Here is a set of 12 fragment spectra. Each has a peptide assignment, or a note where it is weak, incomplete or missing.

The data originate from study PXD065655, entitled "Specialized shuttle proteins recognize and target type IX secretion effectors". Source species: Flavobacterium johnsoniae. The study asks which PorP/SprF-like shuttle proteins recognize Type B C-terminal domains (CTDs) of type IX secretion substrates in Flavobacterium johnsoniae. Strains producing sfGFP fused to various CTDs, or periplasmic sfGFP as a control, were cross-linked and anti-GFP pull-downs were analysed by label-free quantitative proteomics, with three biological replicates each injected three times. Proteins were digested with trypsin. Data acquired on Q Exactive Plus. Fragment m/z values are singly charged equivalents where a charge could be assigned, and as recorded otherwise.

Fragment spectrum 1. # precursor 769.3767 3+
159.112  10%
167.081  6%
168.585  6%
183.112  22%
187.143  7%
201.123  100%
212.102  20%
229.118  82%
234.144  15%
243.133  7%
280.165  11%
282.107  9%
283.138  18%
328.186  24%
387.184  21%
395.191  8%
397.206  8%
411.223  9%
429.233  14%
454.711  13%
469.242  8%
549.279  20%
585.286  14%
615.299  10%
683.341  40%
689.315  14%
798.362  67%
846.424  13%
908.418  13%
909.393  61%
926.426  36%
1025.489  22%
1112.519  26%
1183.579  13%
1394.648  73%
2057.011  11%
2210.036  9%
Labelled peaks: 234.144 y2 +SK, 397.206 y3 +Y, 683.341 y6 +GTQ, 798.362 y7 +N(deam), 926.426 y8 +Q, 1025.489 y9 +V, 1112.519 y10 +S, 1394.648 y13 +PNA, 846.424 y16++ +PSL, 229.118 b2 +DI, 328.186 b3 +V, 429.233 b4 +T, 615.299 b6 +AD, 908.418 y8-H2O, 909.393 y8-NH3, 454.711 y8-H2O++, 689.315 y13-NH3++, 411.223 b4-H2O, 201.123 a2, 212.102 int PN, 283.138 int PNA, 387.184 int VTAD, 469.242 int PNASV
Candidate sequences:
- DIVTADPSLPNASVQN(deam)GTQYSK [confident, 99%]

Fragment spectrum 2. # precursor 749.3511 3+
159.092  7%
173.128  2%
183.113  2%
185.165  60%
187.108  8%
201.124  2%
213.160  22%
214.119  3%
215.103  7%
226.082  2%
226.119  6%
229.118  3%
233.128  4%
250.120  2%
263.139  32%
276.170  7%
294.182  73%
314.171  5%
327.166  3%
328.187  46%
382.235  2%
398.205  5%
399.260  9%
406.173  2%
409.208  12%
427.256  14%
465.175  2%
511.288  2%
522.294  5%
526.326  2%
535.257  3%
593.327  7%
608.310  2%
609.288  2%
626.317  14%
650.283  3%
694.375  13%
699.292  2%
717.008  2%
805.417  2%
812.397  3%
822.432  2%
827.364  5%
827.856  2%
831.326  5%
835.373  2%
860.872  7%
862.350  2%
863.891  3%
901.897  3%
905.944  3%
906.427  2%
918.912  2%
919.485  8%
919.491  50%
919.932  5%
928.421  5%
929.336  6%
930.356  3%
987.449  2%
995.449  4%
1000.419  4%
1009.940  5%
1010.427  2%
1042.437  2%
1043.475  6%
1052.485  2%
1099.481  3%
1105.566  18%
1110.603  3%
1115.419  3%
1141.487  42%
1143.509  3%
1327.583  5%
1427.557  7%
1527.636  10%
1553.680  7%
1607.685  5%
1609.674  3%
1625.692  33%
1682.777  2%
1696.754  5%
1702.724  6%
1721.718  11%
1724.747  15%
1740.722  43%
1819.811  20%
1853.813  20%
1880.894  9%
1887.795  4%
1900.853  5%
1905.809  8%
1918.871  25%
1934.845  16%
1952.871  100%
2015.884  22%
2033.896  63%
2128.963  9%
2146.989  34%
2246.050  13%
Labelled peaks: 294.182 y2 +FK, 409.208 y3 +D, 522.294 y4 +I, 593.327 y5 +A, 694.375 y6 +T, 822.432 y7 +Q, 919.491 y8 +P, 1105.566 y9 +W, 860.872 y14++, 1819.811 y15 +V, 1918.871 y16 +V, 2033.896 y17 +D, 2146.989 y18 +L, 213.160 b2 +VL, 328.187 b3 +D, 427.256 b4 +V, 526.326 b5 +V, 1141.487 b10, 1327.583 b11 +W, 1724.747 b15, 1952.871 b17 +ID, 276.170 y2-H2O, 805.417 y7-NH3, 1702.724 y14-H2O, 901.897 y15-NH3++, 1900.853 y16-H2O, 2015.884 y17-H2O, 2128.963 y18-H2O, 1934.845 b17-H2O, 185.165 a2, 399.260 a4, 2246.050 precursor, 187.108 int DV-CO, 201.124 int LD-CO, 214.119 int VN, 215.103 int DV, 226.119 int PQ, 229.118 int LD, 314.171 int DVV, 327.166 int PQT, 398.205 int PQTA, 406.173 int NYQ, 511.288 int PQTAI, 626.317 int PQTAID, 159.092 imm(W)
Candidate sequences:
- VLDVVNYQGDWPQTAIDFK, carrying a calcium ion in place of two protons (+37.947 Da) at an undetermined site [probable, 90%]

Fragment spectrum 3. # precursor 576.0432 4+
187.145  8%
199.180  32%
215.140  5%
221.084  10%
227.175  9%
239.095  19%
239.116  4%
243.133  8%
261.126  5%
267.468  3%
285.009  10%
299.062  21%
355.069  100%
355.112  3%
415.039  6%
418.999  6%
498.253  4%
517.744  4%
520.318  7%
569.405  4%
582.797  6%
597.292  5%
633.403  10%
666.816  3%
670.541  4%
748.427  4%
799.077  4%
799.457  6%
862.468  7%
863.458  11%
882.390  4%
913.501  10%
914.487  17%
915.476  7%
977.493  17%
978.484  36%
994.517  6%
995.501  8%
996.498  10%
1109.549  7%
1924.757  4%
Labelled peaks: 187.145 y3++ +LIK, 520.318 y4 +M(ox), 633.403 y5 +I, 748.427 y6 +D, 863.458 y7 +N(deam), 978.484 y8 +D, 227.175 b2 +II, 995.501 b9, 498.253 b9++, 1109.549 b10 +N, 569.405 y5-CH4SO, 799.457 y7-CH4SO, 914.487 y8-CH4SO, 977.493 b9-H2O, 199.180 a2, 996.498 b9 M+1
Candidate sequences:
- IITHPNFN(deam)GNTLDN(deam)DIM(ox)LIK [likely, 70%]
- IITHPN(deam)FNGNTLDN(deam)DIM(ox)LIK [unlikely, 10%]
- something unlisted [unlikely, 20%]
Too few site-determining ions to place the modification firmly.

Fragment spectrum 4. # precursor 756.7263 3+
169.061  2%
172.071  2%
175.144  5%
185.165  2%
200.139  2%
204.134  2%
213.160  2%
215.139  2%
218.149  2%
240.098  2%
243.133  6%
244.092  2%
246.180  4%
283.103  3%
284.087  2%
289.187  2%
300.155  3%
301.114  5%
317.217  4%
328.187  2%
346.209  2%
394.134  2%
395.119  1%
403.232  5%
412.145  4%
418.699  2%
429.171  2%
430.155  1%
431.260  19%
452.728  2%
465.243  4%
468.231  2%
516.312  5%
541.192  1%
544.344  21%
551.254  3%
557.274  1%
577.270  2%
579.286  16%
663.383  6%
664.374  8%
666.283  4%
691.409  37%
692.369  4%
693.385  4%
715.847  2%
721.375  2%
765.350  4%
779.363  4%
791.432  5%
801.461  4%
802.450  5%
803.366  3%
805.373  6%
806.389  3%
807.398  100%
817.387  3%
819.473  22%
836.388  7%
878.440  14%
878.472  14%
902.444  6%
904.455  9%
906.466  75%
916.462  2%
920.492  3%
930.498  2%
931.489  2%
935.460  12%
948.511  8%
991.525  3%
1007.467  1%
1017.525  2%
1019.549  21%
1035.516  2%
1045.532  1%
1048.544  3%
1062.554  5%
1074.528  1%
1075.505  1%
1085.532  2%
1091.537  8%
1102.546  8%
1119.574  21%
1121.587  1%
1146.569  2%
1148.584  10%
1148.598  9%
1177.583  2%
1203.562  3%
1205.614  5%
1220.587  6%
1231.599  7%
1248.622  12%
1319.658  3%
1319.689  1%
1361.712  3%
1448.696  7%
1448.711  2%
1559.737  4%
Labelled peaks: 246.180 y2 +VK, 317.217 y3 +A, 663.383 y6 +KMS, 906.466 y8 +NE, 1035.516 y9 +E, 1148.598 y10 +I, 1048.544 y18++, 172.071 b2 +NG, 1119.574 b10, 1361.712 b12 +IE, 1102.546 b10-NH3
Candidate sequences:
- NGFSILTETRIENEKMSAVK isolated at M+1 [possible, 45%]
- something unlisted [possible, 55%]

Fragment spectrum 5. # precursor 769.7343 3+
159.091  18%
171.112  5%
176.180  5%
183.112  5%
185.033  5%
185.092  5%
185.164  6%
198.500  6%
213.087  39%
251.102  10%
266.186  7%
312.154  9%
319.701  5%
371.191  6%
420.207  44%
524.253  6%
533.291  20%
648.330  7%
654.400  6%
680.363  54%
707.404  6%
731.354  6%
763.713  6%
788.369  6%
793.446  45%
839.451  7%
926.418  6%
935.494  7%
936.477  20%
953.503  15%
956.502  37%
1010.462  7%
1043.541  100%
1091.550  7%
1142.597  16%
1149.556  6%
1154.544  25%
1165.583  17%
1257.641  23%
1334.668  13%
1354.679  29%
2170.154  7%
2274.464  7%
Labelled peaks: 420.207 y4, 533.291 y5 +L, 680.363 y6 +F, 793.446 y7 +L, 956.502 y8 +Y, 1043.541 y9 +S, 1142.597 y10 +V, 1257.641 y11 +D, 1354.679 y12 +P, 839.451 b7, 953.503 b8 +N, 1165.583 b10 +PD, 266.186 b2-H2O, 707.404 b6-H2O, 935.494 b8-H2O, 936.477 b8-NH3, 1334.668 b12-NH3, 185.092 int PD-CO, 213.087 int PD, 251.102 int SY, 312.154 int PDV, 371.191 int ELQ
Candidate sequences:
- (ac)-LKELQANNPDVSYLFLSADK [possible, 60%]
- something unlisted [possible, 40%]

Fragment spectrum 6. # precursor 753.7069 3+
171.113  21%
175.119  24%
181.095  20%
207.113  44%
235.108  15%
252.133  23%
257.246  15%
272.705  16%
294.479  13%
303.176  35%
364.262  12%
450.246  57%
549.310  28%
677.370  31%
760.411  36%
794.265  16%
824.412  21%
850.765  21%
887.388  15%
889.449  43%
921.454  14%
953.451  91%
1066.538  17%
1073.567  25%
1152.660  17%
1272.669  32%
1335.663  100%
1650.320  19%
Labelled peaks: 175.119 y1 +R, 303.176 y2 +Q, 450.246 y3 +F, 549.310 y4 +V, 677.370 y5 +Q, 824.412 y6 +M(ox), 953.451 y7 +E, 1066.538 y8 +I, 1335.663 y11 +PTA, 235.108 b2 +YA, 760.411 y6-CH4SO, 889.449 y7-CH4SO, 1073.567 y9-CH4SO, 207.113 a2
Candidate sequences:
- YASAGDGSTIPTAIEM(ox)QVFQR isolated at M+1 [probable, 90%]

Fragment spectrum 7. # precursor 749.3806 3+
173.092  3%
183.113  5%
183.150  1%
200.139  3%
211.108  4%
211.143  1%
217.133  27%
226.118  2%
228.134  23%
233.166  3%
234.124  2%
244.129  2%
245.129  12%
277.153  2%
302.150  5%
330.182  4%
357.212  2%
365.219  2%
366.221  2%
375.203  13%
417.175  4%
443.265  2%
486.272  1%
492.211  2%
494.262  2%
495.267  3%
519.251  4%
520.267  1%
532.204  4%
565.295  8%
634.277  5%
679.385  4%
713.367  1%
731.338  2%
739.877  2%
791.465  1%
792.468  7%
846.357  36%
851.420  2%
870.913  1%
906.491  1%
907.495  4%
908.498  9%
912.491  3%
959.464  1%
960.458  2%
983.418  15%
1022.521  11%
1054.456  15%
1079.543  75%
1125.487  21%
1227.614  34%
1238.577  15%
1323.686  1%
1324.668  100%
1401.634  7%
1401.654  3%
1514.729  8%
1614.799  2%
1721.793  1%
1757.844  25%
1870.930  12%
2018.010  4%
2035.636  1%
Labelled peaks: 519.251 y4, 634.277 y5 +D, 846.357 y7 +PD, 983.418 y8 +H, 492.211 y8++, 1054.456 y9 +A, 1125.487 y10 +A, 1238.577 y11 +L, 1401.634 y12 +Y, 1514.729 y13 +L, 1757.844 y16 +GSV, 1870.930 y17 +L, 2018.010 y18 +F, 228.134 b2 +LN, 375.203 b3 +F, 870.913 y16-NH3++, 211.108 b2-NH3, 200.139 a2, 226.118 int GSV-H2O, 244.129 int GSV, 357.212 int LGSV
Candidate sequences:
- LNFLGSVLYLAAHPDDENTR isolated at M+1 [confident, 99%]

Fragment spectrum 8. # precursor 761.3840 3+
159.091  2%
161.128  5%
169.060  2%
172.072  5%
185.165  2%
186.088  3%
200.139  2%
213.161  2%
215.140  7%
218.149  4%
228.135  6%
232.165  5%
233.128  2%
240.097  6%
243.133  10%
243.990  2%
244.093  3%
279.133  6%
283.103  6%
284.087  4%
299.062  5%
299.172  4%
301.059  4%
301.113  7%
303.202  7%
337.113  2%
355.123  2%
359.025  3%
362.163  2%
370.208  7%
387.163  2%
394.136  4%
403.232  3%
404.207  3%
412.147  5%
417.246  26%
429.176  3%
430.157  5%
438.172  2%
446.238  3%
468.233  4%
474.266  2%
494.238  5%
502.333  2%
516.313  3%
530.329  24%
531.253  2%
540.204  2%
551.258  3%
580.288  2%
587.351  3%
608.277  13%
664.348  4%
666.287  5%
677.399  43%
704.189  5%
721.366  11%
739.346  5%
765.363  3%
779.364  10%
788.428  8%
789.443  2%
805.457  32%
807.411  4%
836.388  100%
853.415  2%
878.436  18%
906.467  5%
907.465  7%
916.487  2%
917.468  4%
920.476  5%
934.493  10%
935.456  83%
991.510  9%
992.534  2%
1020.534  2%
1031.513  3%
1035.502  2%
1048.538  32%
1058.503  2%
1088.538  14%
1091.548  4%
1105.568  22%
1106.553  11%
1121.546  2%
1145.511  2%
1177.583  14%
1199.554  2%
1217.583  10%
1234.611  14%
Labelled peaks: 934.493 y8, 1048.538 y9 +N, 807.411 b7, 404.207 b7++, 878.436 b8 +A, 1106.553 b10 +DI, 1234.611 b11 +Q, 916.487 y8-H2O, 917.468 y8-NH3, 1031.513 y9-NH3, 580.288 y10-NH3++, 1088.538 b10-H2O, 1217.583 b11-NH3, 159.091 imm(W)
Candidate sequences:
- (cam)-SVKNSSFADIQNSSIKGWEK [unlikely, 20%]
- SVK(cam)NSSFADIQNSSIKGWEK [unlikely, 5%]
- something unlisted [likely, 75%]
Too few site-determining ions to place the modification firmly.

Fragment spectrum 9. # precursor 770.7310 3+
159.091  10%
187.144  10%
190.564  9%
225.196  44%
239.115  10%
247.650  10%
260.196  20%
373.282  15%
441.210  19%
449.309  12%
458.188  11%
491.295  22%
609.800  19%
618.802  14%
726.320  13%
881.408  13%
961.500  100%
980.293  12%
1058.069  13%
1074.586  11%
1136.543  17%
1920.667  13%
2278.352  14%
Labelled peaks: 260.196 y2 +LK, 373.282 y3 +L, 187.144 y3++, 618.802 y10++, 1074.586 b10, 609.800 y10-H2O++
Candidate sequences:
- KSTLVDETISYYQ(deam)SASYLLK [unlikely, 25%]
- KSTLVDETISYYQSASYLLK isolated at M+1 [unlikely, 20%]
- something unlisted [possible, 55%]
A deamidated peptide is hard to tell from a heavier isotope of the unmodified one.

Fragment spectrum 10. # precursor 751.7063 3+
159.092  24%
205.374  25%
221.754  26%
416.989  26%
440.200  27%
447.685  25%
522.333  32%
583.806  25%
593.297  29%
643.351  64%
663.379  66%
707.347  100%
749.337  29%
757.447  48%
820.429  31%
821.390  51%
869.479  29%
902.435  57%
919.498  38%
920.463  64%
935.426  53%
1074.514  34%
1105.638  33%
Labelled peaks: 593.297 y5, 707.347 y6 +N, 820.429 y7 +L, 749.337 b6, 935.426 b7 +W, 643.351 y6-CH4SO, 919.498 y8-CH4SO, 821.390 b13-NH3++, 159.092 imm(W)
Candidate sequences:
- DLNKDYWFSVYLNSIM(ox)AR isolated at M+2 [probable, 90%]

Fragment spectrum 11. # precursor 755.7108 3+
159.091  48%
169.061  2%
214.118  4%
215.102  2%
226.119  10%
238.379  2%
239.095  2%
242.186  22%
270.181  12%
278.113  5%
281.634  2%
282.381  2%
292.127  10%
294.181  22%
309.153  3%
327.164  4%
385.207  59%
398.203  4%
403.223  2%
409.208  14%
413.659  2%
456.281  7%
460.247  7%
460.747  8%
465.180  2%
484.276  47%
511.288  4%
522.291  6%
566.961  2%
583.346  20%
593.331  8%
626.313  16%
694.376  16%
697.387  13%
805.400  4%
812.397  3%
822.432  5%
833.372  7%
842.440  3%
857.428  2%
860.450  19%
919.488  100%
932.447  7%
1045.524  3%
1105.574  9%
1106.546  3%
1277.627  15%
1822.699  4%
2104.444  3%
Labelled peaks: 294.181 y2 +FK, 409.208 y3 +D, 522.291 y4 +I, 593.331 y5 +A, 694.376 y6 +T, 822.432 y7 +Q, 919.488 y8 +P, 460.247 y8++, 1105.574 y9 +W, 270.181 b2 +(cam)-VL, 385.207 b3 +D, 484.276 b4 +V, 583.346 b5 +V, 697.387 b6 +N, 860.450 b7 +Y, 1045.524 b9 +QG, 805.400 y7-NH3, 833.372 y14-NH3++, 932.447 y16-NH3++, 842.440 b7-H2O, 242.186 a2, 456.281 a4, 214.118 int VN, 215.102 int DV, 226.119 int PQ, 278.113 int NY, 292.127 int YQ, 309.153 int PQT-H2O, 327.164 int PQT, 398.203 int PQTA, 511.288 int PQTAI, 626.313 int PQTAID, 159.091 imm(W), 460.747 y8++ M+1
Candidate sequences:
- (cam)-VLDVVNYQGDWPQTAIDFK [likely, 75%]
- something unlisted [unlikely, 25%]

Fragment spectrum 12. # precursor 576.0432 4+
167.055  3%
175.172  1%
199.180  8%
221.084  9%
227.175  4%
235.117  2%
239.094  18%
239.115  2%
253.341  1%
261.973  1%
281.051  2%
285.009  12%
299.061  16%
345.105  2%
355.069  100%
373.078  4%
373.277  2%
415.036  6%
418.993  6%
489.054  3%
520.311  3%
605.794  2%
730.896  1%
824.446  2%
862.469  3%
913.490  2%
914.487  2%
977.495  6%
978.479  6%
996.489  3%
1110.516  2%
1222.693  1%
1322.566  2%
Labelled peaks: 373.277 y3 +LIK, 520.311 y4 +M(ox), 862.469 y7 +NDI, 977.495 y8 +D, 227.175 b2 +II, 824.446 b7, 996.489 b9 +N(deam)G, 1110.516 b10 +N, 913.490 y8-CH4SO, 978.479 b9-H2O, 199.180 a2, 914.487 y8-CH4SO M+1
Candidate sequences:
- IITHPN(deam)FN(deam)GNTLDNDIM(ox)LIK [unlikely, 30%]
- IITHPNFN(deam)GNTLDNDIM(ox)LIK isolated at M+1 [unlikely, 25%]
- IITHPNFN(deam)GN(deam)TLDNDIM(ox)LIK [unlikely, 15%]
- something unlisted [unlikely, 30%]